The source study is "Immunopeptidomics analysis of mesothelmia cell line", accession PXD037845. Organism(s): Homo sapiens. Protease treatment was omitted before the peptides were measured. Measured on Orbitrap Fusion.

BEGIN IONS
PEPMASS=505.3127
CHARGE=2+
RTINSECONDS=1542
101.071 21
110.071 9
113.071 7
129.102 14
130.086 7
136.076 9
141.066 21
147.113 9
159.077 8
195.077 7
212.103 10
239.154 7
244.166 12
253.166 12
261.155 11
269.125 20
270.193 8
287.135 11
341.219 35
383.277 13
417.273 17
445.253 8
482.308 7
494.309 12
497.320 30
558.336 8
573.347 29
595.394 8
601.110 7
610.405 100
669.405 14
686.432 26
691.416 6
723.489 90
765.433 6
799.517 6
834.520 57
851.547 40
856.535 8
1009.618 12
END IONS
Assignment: GTQILRPPK (confidence 0.99)
Modified residues: none
Formula: C45H80N14O12
Monoisotopic mass: 1008.6080 Da
Bonds covered: 7 of 8
Species: Homo sapiens
Order taken from the database: G1-T2
What each peak is: 610.405: y5+; 723.489: y6+; 834.520: y7-NH3+; 851.547: y7+; 341.219: y3+; 497.320: y4+; 101.071: immonium Q; 141.066: b2-H2O+; 269.125: b3-H2O+; 129.102: y1-H2O+; 669.405: b6+; 383.277: ILR internal; 1009.618: parent+; 244.166: y2+; 287.135: b3+; 147.113: y1+; 270.193: LR internal; 159.077: b2+; 130.086: y1-NH3+